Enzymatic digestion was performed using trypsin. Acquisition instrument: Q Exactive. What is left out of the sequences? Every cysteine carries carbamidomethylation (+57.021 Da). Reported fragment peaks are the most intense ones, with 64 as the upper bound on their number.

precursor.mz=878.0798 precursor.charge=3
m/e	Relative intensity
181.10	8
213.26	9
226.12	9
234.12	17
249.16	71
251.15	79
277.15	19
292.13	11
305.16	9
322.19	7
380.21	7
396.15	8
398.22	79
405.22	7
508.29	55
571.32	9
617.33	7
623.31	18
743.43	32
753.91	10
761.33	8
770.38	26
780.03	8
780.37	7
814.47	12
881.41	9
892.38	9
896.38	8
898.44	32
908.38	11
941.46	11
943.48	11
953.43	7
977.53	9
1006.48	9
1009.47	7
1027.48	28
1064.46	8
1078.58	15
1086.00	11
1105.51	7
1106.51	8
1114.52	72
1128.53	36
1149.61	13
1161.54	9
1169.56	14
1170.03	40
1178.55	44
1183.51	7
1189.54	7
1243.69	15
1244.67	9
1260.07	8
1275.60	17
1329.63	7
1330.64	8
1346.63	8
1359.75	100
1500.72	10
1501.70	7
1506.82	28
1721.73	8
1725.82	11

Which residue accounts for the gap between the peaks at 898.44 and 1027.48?
The step is 129.04; glutamate (E) has residue mass 129.04 and matches it.

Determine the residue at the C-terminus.
The residue is arginine (R).

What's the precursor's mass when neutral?
The neutral mass is 2631.218 Da, from (m/z − 1.00728) × 3.

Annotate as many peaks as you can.
y2 +FR 322.19
y4 +SV 508.29
y5 +D 623.31
y6 +F 770.38
y7 +Q 898.44
y8 +E 1027.48
y9 +T 1128.53
y10 +F 1275.60
y11 +A 1346.63
y13 +GP 1500.72
y15 +PQ 1725.82
y16(2+) +R 941.46
y18(2+) +CE 1086.00
y19(2+) +G 1114.52
y20(2+) +Q 1178.55
y21(2+) +Y 1260.07
b2 +LY 277.15
b3 +Q 405.22
b10 1189.54
y2-NH3 305.16
y7-NH3 881.41
y8-H2O 1009.47
y11-NH3 1329.63
y19-H2O(2+) 1105.51
y20-H2O(2+) 1169.56
y20-NH3(2+) 1170.03
a2 249.16
internal-PQ 226.12
internal-YQ 292.13
y11-NH3 13C 1330.64

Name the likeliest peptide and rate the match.
LYQGCERPQGPAFTEQFDSVFR (firm, 99%)
Looks chimeric with: IHFPLATYAPVISAEK [z=2] - b2 251.15, b3 398.22, y7 743.43, y8 814.47, y9 977.53, y10 1078.58, y13 1359.75, y14 1506.82